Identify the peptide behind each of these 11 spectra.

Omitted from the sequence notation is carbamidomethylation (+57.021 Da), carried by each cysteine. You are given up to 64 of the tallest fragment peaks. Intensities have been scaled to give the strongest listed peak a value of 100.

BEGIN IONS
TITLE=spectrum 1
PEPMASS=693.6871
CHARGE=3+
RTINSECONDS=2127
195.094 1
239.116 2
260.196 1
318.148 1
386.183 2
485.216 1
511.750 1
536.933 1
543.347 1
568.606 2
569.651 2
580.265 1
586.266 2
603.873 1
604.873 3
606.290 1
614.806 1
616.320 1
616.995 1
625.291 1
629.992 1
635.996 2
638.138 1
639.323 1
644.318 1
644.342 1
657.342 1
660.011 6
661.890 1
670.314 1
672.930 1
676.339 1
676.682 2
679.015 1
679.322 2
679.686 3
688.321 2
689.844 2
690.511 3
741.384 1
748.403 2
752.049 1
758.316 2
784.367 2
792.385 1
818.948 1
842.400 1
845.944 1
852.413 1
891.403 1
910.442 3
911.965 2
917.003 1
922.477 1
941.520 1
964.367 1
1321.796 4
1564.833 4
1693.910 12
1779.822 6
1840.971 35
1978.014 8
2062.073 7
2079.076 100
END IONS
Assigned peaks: 239.116 is b2, 260.196 is y2, 386.183 is b3, 485.216 is int HFEA, 586.266 is b5, 603.873 is y10++, 606.290 is b11-NH3++, 660.011 is y17+++, 670.314 is b12-H2O++, 679.322 is b12++, 758.316 is b7, 910.442 is b16++, 911.965 is y16-H2O++, 1564.833 is y14, 1693.910 is y15, 1840.971 is y16, 1978.014 is y17, 2079.076 is precursor
Ranking: {"THFEAGDDRAKEYVSLLK": "99%"}
Calculated monoisotopic mass: 2078.0433 Da

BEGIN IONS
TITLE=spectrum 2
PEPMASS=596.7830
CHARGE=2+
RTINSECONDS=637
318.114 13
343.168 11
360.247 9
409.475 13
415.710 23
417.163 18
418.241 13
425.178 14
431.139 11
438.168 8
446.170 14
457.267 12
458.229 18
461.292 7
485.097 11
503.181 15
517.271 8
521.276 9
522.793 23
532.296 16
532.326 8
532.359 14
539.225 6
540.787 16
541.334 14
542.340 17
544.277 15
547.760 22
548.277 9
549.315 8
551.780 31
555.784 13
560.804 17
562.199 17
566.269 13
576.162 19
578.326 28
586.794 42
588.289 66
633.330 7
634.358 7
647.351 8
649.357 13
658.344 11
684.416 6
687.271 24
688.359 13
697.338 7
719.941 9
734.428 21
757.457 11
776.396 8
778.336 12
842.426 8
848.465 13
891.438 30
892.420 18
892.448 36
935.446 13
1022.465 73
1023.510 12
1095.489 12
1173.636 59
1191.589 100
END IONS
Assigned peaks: 461.292 is y4, 532.326 is y5, 647.351 is y6, 776.396 is y7, 891.438 is y8, 1022.465 is y9
Ranking: {"VAMDEDATGKR": "90%"}
Calculated monoisotopic mass: 1191.5554 Da

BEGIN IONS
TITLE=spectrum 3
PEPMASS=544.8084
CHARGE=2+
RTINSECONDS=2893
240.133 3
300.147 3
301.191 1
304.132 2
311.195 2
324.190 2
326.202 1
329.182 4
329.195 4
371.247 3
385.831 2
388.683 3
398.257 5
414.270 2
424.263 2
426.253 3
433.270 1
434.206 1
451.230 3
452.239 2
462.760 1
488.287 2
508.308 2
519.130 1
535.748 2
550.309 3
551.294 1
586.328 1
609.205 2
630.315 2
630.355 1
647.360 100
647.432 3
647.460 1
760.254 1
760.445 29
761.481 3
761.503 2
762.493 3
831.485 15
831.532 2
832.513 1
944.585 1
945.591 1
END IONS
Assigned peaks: 240.133 is b3-H2O, 301.191 is a4, 329.182 is b4, 424.263 is b5-H2O, 434.206 is y3-NH3, 451.230 is y3, 550.309 is y4, 647.360 is y5, 760.445 is y6, 831.485 is y7, 944.585 is y8
Ranking: {"GSLALPVFER": "99%"}
Calculated monoisotopic mass: 1087.6026 Da

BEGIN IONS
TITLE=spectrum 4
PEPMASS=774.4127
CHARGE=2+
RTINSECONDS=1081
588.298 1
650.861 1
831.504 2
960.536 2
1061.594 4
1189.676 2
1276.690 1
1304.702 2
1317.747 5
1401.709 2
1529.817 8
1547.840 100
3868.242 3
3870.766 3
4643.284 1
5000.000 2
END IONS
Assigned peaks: 588.298 is b5, 650.861 is y11-NH3++, 831.504 is y7, 960.536 is y8, 1061.594 is y9, 1189.676 is y10, 1317.747 is y11, 1401.709 is b12, 1547.840 is precursor
Ranking: {"TEQKTEGFNRLPK": "90%"}
Calculated monoisotopic mass: 1546.8104 Da
Source protein: Small ribosomal subunit protein uS2c (rps2, P56797)

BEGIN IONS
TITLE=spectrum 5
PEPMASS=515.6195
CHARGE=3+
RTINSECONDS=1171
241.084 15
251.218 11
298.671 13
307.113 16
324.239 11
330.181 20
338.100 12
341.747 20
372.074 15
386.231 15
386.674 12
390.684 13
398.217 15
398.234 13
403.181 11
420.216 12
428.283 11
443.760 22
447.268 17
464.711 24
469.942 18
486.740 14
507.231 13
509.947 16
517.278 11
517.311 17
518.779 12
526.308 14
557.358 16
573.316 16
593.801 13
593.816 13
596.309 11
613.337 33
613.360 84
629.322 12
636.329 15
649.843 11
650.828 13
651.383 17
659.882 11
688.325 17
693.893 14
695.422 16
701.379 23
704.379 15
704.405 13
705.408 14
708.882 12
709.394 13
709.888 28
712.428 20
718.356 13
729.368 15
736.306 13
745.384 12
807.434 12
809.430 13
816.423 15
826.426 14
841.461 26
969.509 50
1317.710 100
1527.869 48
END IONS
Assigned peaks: 398.217 is y3, 428.283 is b4, 509.947 is precursor-NH3+++, 526.308 is y4, 557.358 is b5-H2O, 593.801 is y10-H2O++, 596.309 is y5-NH3, 613.337 is y5, 650.828 is y11-NH3++, 704.405 is b6, 708.882 is y12++, 712.428 is y6, 816.423 is b7-NH3, 841.461 is y7, 1317.710 is y11
Ranking: {"KVLSFEEVSKHNK": "99%"}
Calculated monoisotopic mass: 1543.8358 Da
Source protein: Cytochrome b5 isoform E (CYTB5-E, Q42342)

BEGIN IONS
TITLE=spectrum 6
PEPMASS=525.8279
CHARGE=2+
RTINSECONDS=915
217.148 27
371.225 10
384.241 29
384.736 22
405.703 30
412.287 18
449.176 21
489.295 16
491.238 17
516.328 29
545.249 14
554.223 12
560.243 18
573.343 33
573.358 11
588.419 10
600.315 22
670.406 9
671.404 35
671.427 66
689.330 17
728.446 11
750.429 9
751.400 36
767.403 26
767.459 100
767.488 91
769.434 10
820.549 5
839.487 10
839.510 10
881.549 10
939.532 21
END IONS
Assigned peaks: 516.328 is y4, 573.343 is y5, 670.406 is y6, 750.429 is y7-NH3, 767.459 is y7
Ranking: {"AVIPPGKNVR": "90%"}
Calculated monoisotopic mass: 1049.6346 Da

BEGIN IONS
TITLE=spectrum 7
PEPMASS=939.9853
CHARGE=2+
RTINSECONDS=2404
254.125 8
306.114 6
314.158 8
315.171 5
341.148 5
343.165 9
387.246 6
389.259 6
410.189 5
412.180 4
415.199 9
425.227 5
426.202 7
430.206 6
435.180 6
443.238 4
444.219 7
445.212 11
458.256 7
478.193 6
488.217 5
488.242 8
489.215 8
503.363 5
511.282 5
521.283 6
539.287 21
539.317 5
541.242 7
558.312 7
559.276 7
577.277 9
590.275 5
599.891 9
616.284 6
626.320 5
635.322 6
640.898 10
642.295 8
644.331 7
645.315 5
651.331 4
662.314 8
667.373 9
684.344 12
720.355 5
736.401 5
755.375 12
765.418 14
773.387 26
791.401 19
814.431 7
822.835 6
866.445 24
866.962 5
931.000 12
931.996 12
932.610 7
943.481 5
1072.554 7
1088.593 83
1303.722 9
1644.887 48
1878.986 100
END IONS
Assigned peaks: 314.158 is b3-H2O, 343.165 is int PSSA, 488.217 is b5-H2O, 521.283 is y4, 577.277 is b6, 635.322 is y6, 765.418 is y16-H2O++, 773.387 is b8-H2O, 791.401 is b8, 814.431 is y17-NH3++, 866.445 is y18++, 931.000 is precursor-H2O++, 1072.554 is b11, 1088.593 is y11, 1644.887 is y17, 1878.986 is precursor
Ranking: {"FSPSSATIPLAATGGMDKK": "90%"}
Calculated monoisotopic mass: 1877.9557 Da

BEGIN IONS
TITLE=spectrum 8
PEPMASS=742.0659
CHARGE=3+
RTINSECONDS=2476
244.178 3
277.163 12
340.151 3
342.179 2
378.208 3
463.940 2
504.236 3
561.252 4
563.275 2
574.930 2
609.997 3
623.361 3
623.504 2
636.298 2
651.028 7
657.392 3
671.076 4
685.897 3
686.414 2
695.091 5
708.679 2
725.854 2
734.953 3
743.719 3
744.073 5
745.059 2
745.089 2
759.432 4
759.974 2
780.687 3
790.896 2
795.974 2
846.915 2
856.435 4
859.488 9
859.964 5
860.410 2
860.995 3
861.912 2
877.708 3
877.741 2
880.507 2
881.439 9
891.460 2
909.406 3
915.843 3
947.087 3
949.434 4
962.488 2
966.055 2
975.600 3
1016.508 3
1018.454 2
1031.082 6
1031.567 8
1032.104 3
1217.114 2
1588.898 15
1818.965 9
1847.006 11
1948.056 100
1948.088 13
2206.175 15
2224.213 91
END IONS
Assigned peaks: 277.163 is b2, 378.208 is b3, 636.298 is b5, 657.392 is y11++, 685.897 is y12++, 759.432 is y13++, 859.488 is y15++, 1031.082 is y18++, 1588.898 is y14, 1847.006 is y16, 1948.056 is y17, 2224.213 is precursor
Ranking: {"YITEEAFGGRPVIIRDYPK": "90%"}
Calculated monoisotopic mass: 2223.1688 Da

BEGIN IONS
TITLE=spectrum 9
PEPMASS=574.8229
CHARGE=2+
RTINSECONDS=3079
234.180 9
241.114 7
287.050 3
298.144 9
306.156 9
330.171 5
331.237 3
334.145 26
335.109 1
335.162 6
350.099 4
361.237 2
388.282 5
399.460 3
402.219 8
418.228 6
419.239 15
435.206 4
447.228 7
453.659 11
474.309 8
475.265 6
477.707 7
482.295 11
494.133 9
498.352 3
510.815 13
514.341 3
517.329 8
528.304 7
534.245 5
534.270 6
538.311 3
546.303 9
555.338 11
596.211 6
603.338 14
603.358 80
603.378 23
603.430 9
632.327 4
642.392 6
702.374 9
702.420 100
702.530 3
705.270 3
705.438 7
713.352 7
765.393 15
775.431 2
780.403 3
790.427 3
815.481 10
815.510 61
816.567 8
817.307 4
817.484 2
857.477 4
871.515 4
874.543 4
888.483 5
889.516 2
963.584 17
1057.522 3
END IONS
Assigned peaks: 330.171 is int SEL, 334.145 is b3, 447.228 is b4, 546.303 is b5, 603.358 is y5, 702.420 is y6, 815.510 is y7
Ranking: {"DAFLVSELVR": "90%"}
Calculated monoisotopic mass: 1147.6237 Da

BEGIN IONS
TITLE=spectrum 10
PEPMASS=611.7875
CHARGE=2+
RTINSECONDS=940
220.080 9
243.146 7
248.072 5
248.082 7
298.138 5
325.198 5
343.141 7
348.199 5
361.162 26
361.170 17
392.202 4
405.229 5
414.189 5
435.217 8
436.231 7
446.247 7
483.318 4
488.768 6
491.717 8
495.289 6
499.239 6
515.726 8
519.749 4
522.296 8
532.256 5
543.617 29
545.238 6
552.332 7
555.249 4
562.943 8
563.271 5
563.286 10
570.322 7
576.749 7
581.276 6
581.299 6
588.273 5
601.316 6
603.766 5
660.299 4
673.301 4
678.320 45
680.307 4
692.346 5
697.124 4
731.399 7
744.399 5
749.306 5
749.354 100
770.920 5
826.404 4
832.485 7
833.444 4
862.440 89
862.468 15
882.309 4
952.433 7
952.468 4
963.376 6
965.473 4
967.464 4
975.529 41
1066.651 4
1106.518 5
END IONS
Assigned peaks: 220.080 is a2, 248.072 is b2, 343.141 is b3-H2O, 361.162 is b3, 435.217 is y5, 563.271 is y6, 660.299 is b6, 678.320 is y7, 749.354 is y8, 862.440 is y9, 975.529 is y10
Ranking: {"SCIIADQSGSGK": "90%"}
Calculated monoisotopic mass: 1221.5660 Da

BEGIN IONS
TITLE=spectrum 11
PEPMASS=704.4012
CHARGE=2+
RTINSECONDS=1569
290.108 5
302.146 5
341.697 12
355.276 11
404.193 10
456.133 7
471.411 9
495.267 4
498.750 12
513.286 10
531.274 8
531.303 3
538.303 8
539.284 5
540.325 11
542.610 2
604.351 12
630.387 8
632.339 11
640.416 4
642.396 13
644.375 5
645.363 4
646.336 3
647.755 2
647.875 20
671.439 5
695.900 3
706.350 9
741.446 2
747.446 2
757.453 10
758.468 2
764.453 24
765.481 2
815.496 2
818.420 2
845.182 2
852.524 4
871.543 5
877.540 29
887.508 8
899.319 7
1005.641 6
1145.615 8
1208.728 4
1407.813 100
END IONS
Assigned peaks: 355.276 is int KLI, 531.274 is b5, 604.351 is y10++, 644.375 is b6, 647.875 is y11++, 695.900 is precursor-NH3++, 757.453 is b7, 764.453 is y6, 852.524 is b8-H2O, 877.540 is y7, 1005.641 is y8, 1407.813 is precursor
Ranking: {"ISSDKLIIPHER": "90%"}
Calculated monoisotopic mass: 1406.7882 Da

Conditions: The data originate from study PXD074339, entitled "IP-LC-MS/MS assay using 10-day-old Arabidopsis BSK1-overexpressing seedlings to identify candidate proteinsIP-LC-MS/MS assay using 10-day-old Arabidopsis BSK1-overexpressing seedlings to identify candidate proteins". Derived from Arabidopsis thaliana. Proteolysis was carried out with trypsin. Recorded with CID fragmentation (instrument: timsTOF Pro).